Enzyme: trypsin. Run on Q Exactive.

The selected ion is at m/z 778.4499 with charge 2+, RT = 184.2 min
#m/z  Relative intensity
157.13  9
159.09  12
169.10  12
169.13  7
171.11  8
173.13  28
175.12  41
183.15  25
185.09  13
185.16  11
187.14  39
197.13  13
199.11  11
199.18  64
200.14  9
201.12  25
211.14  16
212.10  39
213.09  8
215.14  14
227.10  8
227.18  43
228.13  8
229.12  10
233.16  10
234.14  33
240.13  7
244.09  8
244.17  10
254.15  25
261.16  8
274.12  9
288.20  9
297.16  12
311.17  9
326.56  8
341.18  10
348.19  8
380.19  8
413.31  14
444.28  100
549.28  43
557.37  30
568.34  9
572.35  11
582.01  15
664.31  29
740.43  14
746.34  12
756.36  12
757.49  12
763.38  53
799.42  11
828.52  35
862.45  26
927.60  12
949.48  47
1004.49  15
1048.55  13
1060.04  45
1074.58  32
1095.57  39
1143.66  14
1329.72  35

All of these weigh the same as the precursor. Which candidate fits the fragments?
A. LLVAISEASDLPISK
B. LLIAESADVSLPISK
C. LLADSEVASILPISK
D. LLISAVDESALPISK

Option C, LLADSEVASILPISK.

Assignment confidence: near certain
Interpreted peaks: 444.28 = y4, 199.18 = a2, 227.18 = b2, 828.52 = y8, 1329.72 = y13, 234.14 = y2, 557.37 = y5, 1143.66 = y11, 757.49 = y7, 927.60 = y9, 799.42 = b8